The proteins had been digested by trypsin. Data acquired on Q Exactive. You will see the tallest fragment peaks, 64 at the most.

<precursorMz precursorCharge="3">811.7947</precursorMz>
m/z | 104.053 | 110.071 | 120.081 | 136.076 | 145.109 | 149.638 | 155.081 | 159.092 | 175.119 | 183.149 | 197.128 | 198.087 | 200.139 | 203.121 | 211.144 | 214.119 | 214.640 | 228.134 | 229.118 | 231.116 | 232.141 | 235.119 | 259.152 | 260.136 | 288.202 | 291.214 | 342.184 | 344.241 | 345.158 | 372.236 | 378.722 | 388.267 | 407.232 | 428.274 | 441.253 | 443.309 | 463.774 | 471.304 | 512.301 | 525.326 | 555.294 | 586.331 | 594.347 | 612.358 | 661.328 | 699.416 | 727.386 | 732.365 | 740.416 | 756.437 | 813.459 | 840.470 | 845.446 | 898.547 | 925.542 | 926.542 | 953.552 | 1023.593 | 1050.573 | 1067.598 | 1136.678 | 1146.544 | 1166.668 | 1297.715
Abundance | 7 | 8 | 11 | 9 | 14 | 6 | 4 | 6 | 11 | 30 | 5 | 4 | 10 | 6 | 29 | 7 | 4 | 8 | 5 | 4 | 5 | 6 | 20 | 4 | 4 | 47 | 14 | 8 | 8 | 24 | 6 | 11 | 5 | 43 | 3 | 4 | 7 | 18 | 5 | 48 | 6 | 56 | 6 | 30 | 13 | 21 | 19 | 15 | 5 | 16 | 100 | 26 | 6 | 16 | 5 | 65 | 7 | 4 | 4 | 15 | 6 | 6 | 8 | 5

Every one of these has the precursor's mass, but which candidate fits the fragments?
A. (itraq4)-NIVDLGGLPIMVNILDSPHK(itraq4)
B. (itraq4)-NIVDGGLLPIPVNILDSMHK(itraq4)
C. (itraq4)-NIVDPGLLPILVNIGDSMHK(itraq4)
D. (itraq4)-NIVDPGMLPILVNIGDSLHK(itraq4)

Answer: A
The b and y ion matches total 21 for A, 12 for B, 8 for C and 8 for D.

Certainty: near certain
Peak assignments: 104.05 imm(M); 110.07 imm(H); 145.11 whole tag; 183.15 int(LP-CO); 200.14 int(NI-CO); 203.12 int(MV-CO); 211.14 int(LP); 214.12 int(VN); 214.64 y(2)²⁺; 228.13 int(NI); 229.12 int(DL); 231.12 int(MV); 235.12 int(PH); 259.15 b(1); 291.21 y(1); 342.18 int(PIM); 344.24 a(2); 345.16 int(MVN); 372.24 b(2); 428.27 y(2); 441.25 int(PIMV); 443.31 a(3); 471.30 b(3); 525.33 y(3); 555.29 int(PIMVN); 586.33 b(4); 594.35 y(4)-H2O; 612.36 y(4); 699.42 b(5); 727.39 y(5); 756.44 b(6); 813.46 b(7); 840.47 y(6); 898.55 a(8); 926.54 b(8); 953.55 y(7); 1023.59 b(9); 1050.57 y(8)-NH3; 1067.60 y(8); 1136.68 b(10); 1166.67 y(9); 1297.72 y(10)